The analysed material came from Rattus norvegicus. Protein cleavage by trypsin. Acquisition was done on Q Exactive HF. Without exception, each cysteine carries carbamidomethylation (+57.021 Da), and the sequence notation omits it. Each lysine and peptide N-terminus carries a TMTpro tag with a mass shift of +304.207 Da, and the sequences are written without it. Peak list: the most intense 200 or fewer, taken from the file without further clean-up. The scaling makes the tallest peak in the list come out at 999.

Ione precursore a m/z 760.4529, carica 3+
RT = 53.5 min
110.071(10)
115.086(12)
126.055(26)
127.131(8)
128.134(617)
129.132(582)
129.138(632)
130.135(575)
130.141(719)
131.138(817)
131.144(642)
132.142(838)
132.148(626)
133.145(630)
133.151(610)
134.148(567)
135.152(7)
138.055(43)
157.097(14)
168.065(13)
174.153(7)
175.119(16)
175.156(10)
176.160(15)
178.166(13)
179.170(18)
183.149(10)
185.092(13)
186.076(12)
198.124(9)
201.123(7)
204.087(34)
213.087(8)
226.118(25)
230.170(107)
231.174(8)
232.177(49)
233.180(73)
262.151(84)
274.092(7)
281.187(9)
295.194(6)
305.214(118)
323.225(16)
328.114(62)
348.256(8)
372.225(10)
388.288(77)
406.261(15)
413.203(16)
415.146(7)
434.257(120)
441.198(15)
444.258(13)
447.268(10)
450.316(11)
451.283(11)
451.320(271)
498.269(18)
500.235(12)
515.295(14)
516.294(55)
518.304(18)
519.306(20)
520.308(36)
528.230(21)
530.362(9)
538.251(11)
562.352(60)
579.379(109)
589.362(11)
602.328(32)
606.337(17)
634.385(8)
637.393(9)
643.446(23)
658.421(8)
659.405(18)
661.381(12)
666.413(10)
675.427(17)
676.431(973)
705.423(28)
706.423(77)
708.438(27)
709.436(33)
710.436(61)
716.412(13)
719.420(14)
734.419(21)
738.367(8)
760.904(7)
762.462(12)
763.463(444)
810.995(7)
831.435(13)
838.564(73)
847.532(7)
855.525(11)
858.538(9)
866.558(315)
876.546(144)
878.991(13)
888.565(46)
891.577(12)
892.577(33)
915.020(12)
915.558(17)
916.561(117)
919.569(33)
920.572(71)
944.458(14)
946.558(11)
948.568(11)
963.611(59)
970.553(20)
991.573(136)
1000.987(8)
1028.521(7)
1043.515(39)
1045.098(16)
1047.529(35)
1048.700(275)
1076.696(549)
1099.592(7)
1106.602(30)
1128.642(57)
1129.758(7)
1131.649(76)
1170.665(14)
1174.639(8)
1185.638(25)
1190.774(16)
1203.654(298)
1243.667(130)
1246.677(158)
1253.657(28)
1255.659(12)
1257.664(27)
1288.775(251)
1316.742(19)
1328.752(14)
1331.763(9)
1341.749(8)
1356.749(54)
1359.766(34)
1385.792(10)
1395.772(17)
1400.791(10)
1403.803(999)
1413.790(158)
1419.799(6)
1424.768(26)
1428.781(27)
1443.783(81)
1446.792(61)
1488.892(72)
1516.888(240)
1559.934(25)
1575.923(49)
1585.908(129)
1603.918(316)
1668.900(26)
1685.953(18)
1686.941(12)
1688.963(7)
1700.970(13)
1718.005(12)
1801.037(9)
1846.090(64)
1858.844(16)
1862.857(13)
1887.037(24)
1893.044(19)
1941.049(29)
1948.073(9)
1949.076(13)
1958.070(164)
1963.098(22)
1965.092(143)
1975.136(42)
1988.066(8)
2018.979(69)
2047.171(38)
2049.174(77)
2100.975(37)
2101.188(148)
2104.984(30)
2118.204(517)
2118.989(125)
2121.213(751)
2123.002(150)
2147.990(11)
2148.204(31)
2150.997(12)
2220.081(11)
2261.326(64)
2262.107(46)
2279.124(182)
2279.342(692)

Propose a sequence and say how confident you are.
EKPLPDDISPQK (0.99)

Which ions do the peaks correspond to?
y1: 451.320
y2: 579.379
y3: 676.431
y4: 763.463
y5: 876.546
y6: 991.573
y7: 1106.602
y8: 1203.654
y8(2+): 602.328
y9: 1316.742
y10: 1413.790
y11: 1846.090
b1: 434.257
b2: 866.558
b3: 963.611
b4: 1076.696
b6: 1288.775
b7: 1403.803
b8: 1516.888
b9: 1603.918
b10: 1700.970
b11(2+): 915.020
y2-NH3: 562.352
y3-H2O: 658.421
y3-NH3: 659.405
y5-H2O: 858.538
y8-H2O: 1185.638
y10-H2O: 1395.772
b7-H2O: 1385.792
b9-H2O: 1585.908
a1: 406.261
a2: 838.564
a4: 1048.700
a8: 1488.892
a9: 1575.923
precursor: 2279.342
internal SP-CO: 157.097
internal SP: 185.092
internal PQ-CO: 198.124
internal IS: 201.123
internal PD: 213.087
internal PQ: 226.118
internal PDD: 328.114
internal DISP: 413.203
internal LPDD: 441.198
internal PDDIS: 528.230
internal KP: 530.362
internal PLPDD: 538.251
internal KPL: 643.446
tag ion: 305.214
reporter ion: 127.131
reporter ion: 128.134
reporter ion: 129.132
reporter ion: 129.138
reporter ion: 130.135
reporter ion: 130.141
reporter ion: 131.138
reporter ion: 131.144
reporter ion: 132.142
reporter ion: 132.148
reporter ion: 133.145
reporter ion: 133.151
reporter ion: 134.148
reporter ion: 135.152

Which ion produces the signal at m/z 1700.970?
The identity of the m/z 1700.970 peak is b10: the first 10 residues (EKPLPDDISP), charge 1+.